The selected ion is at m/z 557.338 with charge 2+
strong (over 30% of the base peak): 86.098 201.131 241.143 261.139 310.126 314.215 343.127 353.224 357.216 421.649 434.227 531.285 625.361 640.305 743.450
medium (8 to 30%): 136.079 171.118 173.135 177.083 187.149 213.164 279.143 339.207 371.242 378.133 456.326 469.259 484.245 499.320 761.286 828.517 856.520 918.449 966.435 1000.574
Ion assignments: 434.227 y4; 531.285 y5 +P; 743.450 y7 +IV; 856.520 y8 +I; 1000.574 y10 +GS; 171.118 b2 +IG; 371.242 b4 +SI; 201.131 y2-NH3; 353.224 b4-H2O; 213.164 internal IV; 314.215 internal SII; 86.098 imm. L/I
Rank 1: IGSIIVPDTAK [0.99]
Calculated monoisotopic mass: 1112.6441 Da
Matched intensity: 47%
Bonds covered: 6 of 10
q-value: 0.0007
Measured neutral mass: 1112.661 Da
Residues the ladder does not order: I5-V6, D8-K11

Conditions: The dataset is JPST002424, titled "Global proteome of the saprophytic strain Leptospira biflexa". Sample conditions: organism: Leptospira biflexa; strain: serovar Patoc strain Patoc 1 (Paris); fraction: gel section 11. Proteolytic enzyme: trypsin. Which instrument? Q Exactive.